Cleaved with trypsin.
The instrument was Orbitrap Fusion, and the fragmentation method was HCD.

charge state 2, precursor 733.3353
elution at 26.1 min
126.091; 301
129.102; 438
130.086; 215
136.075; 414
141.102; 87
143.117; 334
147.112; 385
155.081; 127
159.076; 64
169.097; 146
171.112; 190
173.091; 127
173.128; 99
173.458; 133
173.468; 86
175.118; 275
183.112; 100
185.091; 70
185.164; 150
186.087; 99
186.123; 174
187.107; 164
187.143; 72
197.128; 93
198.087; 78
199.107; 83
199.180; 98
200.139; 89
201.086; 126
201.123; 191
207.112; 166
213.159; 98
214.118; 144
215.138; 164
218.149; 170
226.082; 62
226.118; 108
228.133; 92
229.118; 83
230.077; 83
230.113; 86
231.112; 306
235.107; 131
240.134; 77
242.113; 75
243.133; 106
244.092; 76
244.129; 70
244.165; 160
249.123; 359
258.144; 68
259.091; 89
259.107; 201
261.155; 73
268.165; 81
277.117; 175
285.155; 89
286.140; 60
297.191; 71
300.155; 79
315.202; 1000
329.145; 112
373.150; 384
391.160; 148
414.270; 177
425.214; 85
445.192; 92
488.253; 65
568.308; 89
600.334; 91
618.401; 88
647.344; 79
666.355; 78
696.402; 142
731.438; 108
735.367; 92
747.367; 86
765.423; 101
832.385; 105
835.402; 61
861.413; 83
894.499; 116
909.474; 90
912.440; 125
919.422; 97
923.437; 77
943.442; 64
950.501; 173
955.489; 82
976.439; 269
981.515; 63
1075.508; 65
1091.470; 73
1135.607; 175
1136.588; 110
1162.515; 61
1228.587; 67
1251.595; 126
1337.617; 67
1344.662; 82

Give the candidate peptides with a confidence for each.
EFNVDNM(ox)GEVPAK (99%)

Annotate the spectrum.
129.102 -> y1-H2O, 130.086 -> y1-NH3, 147.112 -> y1, 200.139 -> y2-H2O, 201.123 -> y2-NH3, 218.149 -> y2, 249.123 -> a2, 259.107 -> b2-H2O, 268.165 -> int(VPA), 277.117 -> b2, 286.140 -> int(GEV), 297.191 -> y3-H2O, 315.202 -> y3, 329.145 -> int(NVD), 373.150 -> b3-H2O, 391.160 -> b3, 414.270 -> y4, 600.334 -> y6, 747.367 -> y7, 861.413 -> y8, 912.440 -> y9-CH4SO, 976.439 -> y9, 1075.508 -> y10

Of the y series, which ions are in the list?
y1, y2, y3, y4, y6, y7, y8, y9 and y10.

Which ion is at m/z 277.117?
Peak at m/z 277.117, assigned b2: the first 2 residues (EF), charge 1+.

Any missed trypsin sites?
No missed sites.

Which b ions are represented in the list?
b2 and b3.